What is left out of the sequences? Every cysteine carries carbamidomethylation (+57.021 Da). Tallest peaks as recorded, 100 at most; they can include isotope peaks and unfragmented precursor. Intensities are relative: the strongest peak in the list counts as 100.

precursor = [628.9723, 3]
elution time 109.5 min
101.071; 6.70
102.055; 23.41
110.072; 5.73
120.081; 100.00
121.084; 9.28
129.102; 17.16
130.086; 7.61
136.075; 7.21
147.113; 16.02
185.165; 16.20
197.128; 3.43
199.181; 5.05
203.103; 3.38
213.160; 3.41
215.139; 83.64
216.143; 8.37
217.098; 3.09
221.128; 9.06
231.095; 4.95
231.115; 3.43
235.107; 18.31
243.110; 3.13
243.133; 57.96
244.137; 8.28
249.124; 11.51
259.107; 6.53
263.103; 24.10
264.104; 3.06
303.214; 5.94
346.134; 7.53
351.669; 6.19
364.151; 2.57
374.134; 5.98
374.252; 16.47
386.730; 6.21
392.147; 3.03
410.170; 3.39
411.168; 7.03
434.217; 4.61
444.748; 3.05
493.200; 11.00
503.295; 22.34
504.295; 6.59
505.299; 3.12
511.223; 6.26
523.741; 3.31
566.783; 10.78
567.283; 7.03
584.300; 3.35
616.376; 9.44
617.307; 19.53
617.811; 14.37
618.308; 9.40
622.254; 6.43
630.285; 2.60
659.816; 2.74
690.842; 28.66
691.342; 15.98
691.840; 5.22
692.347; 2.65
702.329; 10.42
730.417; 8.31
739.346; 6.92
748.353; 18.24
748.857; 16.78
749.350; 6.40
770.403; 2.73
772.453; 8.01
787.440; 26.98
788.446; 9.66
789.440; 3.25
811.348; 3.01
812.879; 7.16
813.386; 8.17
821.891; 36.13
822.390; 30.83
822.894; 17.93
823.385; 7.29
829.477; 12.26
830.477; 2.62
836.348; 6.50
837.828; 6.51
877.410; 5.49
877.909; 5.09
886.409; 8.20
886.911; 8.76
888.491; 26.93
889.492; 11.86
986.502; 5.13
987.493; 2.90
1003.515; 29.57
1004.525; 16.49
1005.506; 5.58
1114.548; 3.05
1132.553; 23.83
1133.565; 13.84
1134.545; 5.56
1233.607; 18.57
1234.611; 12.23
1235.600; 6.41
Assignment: LEFDFTEDTGNIEARK (0.99)
Backbone bonds with an ion: 15 of 15
Organism: Homo sapiens
Observed mass: 1883.895 Da
Peak assignments: imm(E) = 102.055; imm(F) = 120.081; imm(F) isotope = 121.084; y1-18 = 129.102; y1-17 = 130.086; y1 = 147.113; a2 = 215.139; a2 isotope = 216.143; internal FT-28 = 221.128; internal FD-28 = 235.107; b2 = 243.133; b2 isotope = 244.137; internal FT = 249.124; internal FD = 263.103; internal FD isotope = 264.104; y2 = 303.214; internal DFT = 364.151; internal EFD-18 = 374.134; y3 = 374.252; internal EFD = 392.147; internal FDF = 410.170; y8(2+) = 444.748; y4 = 503.295; y4 isotope = 504.295; y4 2nd isotope = 505.299; y10(2+) = 566.783; y10(2+) isotope = 567.283; y5 = 616.376; y11(2+) = 617.307; y11(2+) isotope = 617.811; y11(2+) 2nd isotope = 618.308; y12(2+) = 690.842; y12(2+) isotope = 691.342; y12(2+) 2nd isotope = 691.840; y12(2+) 3rd isotope = 692.347; y6 = 730.417; y13-18(2+) = 739.346; y13(2+) = 748.353; y13(2+) isotope = 748.857; y7 = 787.440; y7 isotope = 788.446; y14-18(2+) = 812.879; y14-18(2+) isotope = 813.386; y14(2+) = 821.891; y14(2+) isotope = 822.390; y14(2+) 2nd isotope = 822.894; y15-18(2+) = 877.410; y15-18(2+) isotope = 877.909; y15(2+) = 886.409; y15(2+) isotope = 886.911; y8 = 888.491; y8 isotope = 889.492; y9 = 1003.515; y9 isotope = 1004.525; y10-18 = 1114.548; y10 = 1132.553; y10 isotope = 1133.565; y11 = 1233.607; y11 isotope = 1234.611

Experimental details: This sample is of Homo sapiens origin. Sample details: method: Q Exactive, LC-MS/MS. The sample was digested using trypsin. The spectra were recorded with HCD fragmentation.